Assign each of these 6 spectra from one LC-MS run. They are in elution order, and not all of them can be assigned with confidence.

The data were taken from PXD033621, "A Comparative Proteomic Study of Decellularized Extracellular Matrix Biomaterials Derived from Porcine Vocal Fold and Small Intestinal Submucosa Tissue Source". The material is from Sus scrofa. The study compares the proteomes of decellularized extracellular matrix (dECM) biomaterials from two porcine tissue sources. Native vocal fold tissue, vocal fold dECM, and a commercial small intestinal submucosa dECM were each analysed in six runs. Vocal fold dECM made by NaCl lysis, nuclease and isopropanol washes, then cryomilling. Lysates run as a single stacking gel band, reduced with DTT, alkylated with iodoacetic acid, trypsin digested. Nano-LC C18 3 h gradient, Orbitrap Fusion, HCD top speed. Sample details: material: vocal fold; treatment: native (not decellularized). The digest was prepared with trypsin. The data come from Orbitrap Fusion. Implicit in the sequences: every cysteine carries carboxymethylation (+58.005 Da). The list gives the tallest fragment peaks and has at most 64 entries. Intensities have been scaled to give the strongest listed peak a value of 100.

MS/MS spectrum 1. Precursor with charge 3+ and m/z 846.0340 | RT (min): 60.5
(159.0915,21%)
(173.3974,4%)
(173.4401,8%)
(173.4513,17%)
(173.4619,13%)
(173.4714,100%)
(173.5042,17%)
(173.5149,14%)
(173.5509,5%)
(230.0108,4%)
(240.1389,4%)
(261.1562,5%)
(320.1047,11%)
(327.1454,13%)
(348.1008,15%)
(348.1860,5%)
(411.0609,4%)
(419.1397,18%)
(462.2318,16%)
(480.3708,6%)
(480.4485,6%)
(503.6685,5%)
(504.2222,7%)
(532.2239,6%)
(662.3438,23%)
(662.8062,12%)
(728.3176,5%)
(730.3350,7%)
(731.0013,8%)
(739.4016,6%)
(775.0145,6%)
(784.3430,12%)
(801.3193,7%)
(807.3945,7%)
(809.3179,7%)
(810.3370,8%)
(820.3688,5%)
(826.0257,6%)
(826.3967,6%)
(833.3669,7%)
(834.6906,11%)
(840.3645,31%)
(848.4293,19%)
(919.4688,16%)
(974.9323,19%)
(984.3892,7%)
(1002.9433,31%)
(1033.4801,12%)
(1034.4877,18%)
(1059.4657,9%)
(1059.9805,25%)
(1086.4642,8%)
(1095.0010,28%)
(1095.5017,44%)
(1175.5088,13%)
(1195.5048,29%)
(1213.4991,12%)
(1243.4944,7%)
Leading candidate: WCAIGHEETQKCDAWSINSGGK (99%)
Residues the ladder does not order: G5-E8, T9-Q10, S16-I17, G20-K22
Peak identities: 261.1562 [y3] | 348.1860 [y4] | 462.2318 [y5] | 662.3438 [y7] | 848.4293 [y8] | 919.4688 [y9] | 1034.4877 [y10] | 1195.5048 [y11] | 1002.9433 [y18^2] | 1059.4657 [y19^2] | 1095.0010 [y20^2] | 730.3350 [y20^3] | 1175.5088 [y21^2] | 348.1008 [b2] | 419.1397 [b3] | 532.2239 [b4] | 984.3892 [b8] | 1213.4991 [b10] | 809.3179 [b13^2] | 320.1047 [a2] | 840.3645 [precursor-17^3] | 159.0915 [imm. W] | 1095.5017 [y20^2 isotope]

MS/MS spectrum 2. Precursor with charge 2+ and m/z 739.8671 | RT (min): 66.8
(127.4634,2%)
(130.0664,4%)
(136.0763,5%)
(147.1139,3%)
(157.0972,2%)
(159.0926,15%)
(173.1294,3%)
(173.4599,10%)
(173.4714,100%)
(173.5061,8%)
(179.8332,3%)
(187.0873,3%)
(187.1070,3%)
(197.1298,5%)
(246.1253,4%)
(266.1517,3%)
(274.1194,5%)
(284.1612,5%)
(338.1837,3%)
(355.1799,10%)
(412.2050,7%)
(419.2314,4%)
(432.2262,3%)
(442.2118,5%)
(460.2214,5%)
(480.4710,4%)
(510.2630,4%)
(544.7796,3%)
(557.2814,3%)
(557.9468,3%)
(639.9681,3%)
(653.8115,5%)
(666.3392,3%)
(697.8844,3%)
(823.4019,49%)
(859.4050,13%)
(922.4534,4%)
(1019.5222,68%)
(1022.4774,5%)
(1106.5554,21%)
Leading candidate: VSWSPVPSATEYR (99%)
Protein's organism: Sus scrofa | Residues the ladder does not order: V1-S2, P7-E11, Y12-R13
Peak identities: 338.1837 [y2] | 823.4019 [y7] | 412.2050 [y7^2] | 922.4534 [y8] | 1019.5222 [y9] | 510.2630 [y9^2] | 1106.5554 [y10] | 187.1070 [b2] | 460.2214 [b4] | 557.2814 [b5] | 544.7796 [y10-18^2] | 355.1799 [b3-18] | 442.2118 [b4-18] | 432.2262 [a4] | 197.1298 [int(PV)] | 246.1253 [int(SW-28)] | 266.1517 [int(SPV-18)] | 274.1194 [int(SW)] | 284.1612 [int(SPV)] | 136.0763 [imm. Y] | 159.0926 [imm. W]

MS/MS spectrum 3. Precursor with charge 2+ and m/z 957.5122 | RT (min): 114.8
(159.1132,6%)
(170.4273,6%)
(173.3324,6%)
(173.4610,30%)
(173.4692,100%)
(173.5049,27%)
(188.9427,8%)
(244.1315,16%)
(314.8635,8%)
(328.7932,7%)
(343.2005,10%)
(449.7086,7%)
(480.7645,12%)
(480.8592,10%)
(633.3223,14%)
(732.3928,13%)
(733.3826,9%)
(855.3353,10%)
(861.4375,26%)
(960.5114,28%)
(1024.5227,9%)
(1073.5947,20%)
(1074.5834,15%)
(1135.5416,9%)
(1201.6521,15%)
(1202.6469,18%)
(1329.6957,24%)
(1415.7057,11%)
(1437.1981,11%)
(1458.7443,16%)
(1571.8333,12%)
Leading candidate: SVGVLEQQLVEVEETVR (99%)
Residues the ladder does not order: S1-G3, E13-R17
Peak identities: 633.3223 [y5] | 732.3928 [y6] | 861.4375 [y7] | 960.5114 [y8] | 480.7645 [y8^2] | 1073.5947 [y9] | 1201.6521 [y10] | 1329.6957 [y11] | 1458.7443 [y12] | 1571.8333 [y13] | 244.1315 [b3] | 343.2005 [b4] | 159.1132 [a2] | 1202.6469 [y10 isotope]

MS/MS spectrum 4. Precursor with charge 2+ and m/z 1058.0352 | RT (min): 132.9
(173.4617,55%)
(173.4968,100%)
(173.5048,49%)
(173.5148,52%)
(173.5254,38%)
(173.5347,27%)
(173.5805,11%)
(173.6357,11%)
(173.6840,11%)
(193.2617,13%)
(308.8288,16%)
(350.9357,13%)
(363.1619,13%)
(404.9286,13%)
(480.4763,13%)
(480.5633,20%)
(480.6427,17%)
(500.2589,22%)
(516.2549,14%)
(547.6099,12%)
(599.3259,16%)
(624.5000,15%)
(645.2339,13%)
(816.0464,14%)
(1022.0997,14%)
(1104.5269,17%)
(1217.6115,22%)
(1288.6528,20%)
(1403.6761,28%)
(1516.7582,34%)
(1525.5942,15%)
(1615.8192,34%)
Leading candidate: TPMGIVLDALEQQEENISK (90%)
Residues the ladder does not order: T1-I5, E11-K19
Peak identities: 1104.5269 [y9] | 1217.6115 [y10] | 1288.6528 [y11] | 1403.6761 [y12] | 1516.7582 [y13] | 1615.8192 [y14] | 500.2589 [b5] | 599.3259 [b6]

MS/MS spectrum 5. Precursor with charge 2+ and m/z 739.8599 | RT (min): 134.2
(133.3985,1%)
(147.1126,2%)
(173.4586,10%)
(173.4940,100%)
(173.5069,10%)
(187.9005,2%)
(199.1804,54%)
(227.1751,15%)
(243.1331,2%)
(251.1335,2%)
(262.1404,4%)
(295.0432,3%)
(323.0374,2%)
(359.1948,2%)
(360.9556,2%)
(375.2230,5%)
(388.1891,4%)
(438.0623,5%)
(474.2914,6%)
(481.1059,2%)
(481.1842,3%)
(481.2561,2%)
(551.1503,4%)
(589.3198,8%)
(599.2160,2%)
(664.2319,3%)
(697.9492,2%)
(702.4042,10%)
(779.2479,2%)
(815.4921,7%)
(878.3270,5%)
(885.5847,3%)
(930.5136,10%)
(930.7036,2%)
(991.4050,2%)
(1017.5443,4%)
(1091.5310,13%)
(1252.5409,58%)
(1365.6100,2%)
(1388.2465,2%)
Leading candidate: LICCDILDVLDK (99%)
Residues the ladder does not order: none
Peak identities: 147.1126 [y1] | 262.1404 [y2] | 375.2230 [y3] | 474.2914 [y4] | 589.3198 [y5] | 702.4042 [y6] | 815.4921 [y7] | 930.5136 [y8] | 1091.5310 [y9] | 1252.5409 [y10] | 227.1751 [b2] | 388.1891 [b3] | 664.2319 [b5] | 199.1804 [a2] | 295.0432 [int(CC-28)] | 323.0374 [int(CC)] | 438.0623 [int(CCD)] | 551.1503 [int(ICCD)]

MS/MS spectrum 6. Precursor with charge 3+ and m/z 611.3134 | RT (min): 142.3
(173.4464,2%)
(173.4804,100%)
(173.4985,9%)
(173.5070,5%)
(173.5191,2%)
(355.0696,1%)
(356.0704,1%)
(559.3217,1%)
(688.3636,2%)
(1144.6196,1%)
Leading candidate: GIDQCIPLFVEAALER (60%)
Peak identities: 559.3217 [y5] | 688.3636 [y6] | 1144.6196 [y10]